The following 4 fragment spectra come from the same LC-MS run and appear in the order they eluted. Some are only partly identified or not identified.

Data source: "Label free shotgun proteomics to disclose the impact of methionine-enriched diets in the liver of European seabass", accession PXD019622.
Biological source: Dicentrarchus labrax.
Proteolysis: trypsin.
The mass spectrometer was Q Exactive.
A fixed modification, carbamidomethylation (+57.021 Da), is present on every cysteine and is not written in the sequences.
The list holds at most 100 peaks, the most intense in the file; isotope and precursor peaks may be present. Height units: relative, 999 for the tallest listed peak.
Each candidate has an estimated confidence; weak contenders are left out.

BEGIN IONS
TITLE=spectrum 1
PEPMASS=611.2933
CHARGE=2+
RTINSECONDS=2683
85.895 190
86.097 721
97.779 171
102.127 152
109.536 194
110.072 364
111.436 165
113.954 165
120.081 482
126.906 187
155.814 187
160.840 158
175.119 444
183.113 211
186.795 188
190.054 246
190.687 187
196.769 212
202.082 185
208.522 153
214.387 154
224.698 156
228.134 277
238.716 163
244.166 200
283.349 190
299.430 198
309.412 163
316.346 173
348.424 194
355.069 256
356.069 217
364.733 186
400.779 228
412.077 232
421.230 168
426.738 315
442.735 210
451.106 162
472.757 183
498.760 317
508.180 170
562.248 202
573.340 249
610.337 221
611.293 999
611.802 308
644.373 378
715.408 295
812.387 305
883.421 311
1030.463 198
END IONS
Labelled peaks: no assignments
Peptide call: unknown

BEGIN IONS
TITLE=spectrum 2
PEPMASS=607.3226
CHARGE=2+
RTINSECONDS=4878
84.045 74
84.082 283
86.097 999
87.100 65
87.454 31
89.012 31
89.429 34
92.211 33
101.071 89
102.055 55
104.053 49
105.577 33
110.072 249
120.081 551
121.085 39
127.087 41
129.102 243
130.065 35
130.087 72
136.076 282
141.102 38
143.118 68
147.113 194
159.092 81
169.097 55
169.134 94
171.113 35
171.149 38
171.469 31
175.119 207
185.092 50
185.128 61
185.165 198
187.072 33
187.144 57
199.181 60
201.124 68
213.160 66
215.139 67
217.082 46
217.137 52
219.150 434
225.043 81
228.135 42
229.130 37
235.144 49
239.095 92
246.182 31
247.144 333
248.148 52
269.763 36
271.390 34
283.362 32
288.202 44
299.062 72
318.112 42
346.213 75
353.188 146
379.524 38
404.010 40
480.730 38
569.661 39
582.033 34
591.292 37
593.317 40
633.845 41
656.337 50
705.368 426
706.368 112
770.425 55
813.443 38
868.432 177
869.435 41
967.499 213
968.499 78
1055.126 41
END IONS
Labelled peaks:
| m/z | ion |
|---|---|
| 84.045 | imm Q-NH3 |
| 101.071 | imm Q |
| 120.081 | imm F |
| 121.085 | imm F isotope |
| 136.076 | imm Y |
| 175.119 | y(1) |
| 219.150 | a(2) |
| 247.144 | b(2) |
| 248.148 | b(2) isotope |
| 346.213 | b(3) |
| 353.188 | y(6)++ |
| 591.292 | y(5)-NH3 |
| 705.368 | y(6) |
| 706.368 | y(6) isotope |
| 868.432 | y(7) |
| 869.435 | y(7) isotope |
| 967.499 | y(8) |
| 968.499 | y(8) isotope |
Peptide call: FVVYPQSFAR 55%

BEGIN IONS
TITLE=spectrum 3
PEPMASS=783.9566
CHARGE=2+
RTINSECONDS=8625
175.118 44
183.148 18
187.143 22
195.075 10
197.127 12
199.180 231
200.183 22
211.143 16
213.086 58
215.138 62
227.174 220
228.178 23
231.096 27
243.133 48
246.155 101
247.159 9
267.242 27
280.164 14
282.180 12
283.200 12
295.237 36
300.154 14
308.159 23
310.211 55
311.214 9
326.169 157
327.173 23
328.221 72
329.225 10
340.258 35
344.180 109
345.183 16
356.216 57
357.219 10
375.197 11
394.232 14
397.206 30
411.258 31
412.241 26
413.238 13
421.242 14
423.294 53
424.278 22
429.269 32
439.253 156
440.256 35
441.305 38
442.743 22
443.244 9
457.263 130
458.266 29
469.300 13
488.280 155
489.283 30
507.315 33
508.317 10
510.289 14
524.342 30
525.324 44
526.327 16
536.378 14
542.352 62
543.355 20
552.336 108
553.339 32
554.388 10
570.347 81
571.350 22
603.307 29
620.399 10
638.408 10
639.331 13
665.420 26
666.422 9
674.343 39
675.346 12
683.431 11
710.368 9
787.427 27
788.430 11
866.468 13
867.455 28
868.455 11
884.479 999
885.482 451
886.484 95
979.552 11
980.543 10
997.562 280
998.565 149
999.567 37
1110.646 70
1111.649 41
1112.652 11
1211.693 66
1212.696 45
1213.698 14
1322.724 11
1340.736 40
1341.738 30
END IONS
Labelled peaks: no assignments
Peptide call: no reliable match

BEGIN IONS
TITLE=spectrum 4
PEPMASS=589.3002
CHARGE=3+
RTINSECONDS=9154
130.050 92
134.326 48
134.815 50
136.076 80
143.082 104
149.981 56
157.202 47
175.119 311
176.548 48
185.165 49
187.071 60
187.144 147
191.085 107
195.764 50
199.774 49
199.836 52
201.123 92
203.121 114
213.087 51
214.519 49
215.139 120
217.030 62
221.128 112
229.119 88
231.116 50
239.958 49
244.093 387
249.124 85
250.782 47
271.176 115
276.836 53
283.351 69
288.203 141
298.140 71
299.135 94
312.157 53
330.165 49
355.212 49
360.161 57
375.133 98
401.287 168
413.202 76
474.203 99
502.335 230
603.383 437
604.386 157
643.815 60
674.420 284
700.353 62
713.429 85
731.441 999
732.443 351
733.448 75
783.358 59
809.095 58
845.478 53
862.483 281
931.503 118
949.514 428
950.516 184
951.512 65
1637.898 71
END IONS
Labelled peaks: no assignments
Peptide call: unassigned